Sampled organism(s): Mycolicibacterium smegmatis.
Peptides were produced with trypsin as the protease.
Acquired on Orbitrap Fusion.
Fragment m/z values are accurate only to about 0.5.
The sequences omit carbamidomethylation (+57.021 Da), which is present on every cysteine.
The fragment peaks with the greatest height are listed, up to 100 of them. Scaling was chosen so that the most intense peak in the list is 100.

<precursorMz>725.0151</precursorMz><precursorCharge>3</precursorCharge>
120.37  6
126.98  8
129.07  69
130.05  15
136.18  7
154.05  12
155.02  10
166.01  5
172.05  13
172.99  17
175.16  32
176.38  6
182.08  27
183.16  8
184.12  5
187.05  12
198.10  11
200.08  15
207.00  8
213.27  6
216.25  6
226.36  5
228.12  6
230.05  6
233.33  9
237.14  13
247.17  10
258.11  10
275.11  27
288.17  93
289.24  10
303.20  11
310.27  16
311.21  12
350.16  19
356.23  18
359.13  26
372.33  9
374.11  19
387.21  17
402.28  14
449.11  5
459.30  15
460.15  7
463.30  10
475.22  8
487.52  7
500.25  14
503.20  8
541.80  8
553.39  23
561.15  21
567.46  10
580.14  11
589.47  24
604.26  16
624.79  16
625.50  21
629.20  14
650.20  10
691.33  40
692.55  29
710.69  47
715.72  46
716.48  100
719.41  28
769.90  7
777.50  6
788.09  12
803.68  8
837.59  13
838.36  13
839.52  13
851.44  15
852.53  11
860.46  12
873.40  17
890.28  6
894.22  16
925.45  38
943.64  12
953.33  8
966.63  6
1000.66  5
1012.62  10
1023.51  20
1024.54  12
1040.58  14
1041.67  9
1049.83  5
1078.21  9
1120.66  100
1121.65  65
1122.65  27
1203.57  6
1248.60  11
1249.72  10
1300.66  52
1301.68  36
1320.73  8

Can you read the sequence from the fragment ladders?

Precursor (3+) at m/z 725.0151: neutral mass 2172.023 Da.

y ladder, starting at 19.018 for water plus a proton, read from the C-terminus:
y1 175.16: +156.14 = R
y2 303.20: +128.04 = K/Q
y3 402.28: +99.08 = V
y4 503.20: +100.92 = T
y5 604.26: +101.06 = T
y6 691.33: +87.07 = S
y7 838.36: +147.03 = F
y8 925.45: +87.09 = S
y9 1040.58: +115.13 = D
y10 1203.57: +162.99 = Y
y11 1300.66: +97.09 = P
From the end of the y ladder to the whole peptide (MH+): 872.37 = residues not identified by this step

Stepping through the b ions from the N-terminus, beginning from a proton (1.007):
b2 172.99: +171.98 = a mass that would fit A + T, or D + G
b3 288.17: +115.18 = D
b4 387.21: +99.04 = V
b5 500.25: +113.04 = L/I
b? 873.40: +373.15 = residues not identified by this step
b? 1248.60: +375.20 = residues not identified by this step

Sequence with mass gaps: (171.98 Da)DVL(373.15 Da)PYDSFSTTV(K/Q)R. L is written for L/I.

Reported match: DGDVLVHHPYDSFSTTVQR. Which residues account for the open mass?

DG weighs 172.048, for the gap of 171.98.
VHH weighs 373.186, for the gap of 373.15.
The whole peptide comes to 2172.024 Da, against 2172.023 measured.

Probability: 99%
Ions assigned: [(288.17, "b3+"), (1300.66, "y11+"), (691.33, "y6+"), (925.45, "y8+"), (1301.68, "y11+ isotope"), (175.16, "y1+"), (387.21, "b4+"), (873.40, "b8+"), (172.99, "b2+"), (894.22, "y15++"), (624.79, "b11++"), (604.26, "y5+"), (500.25, "b5+"), (402.28, "y3+"), (1040.58, "y9+"), (838.36, "y7+"), (837.59, "y14++"), (788.09, "y13++"), (943.64, "y16++"), (303.20, "y2+"), (1248.60, "b11+"), (567.46, "b10++"), (463.30, "y8++"), (1249.72, "b11+ isotope"), (1041.67, "y9+ isotope"), (503.20, "y4+"), (136.18, "immonium Y"), (1203.57, "y10+")]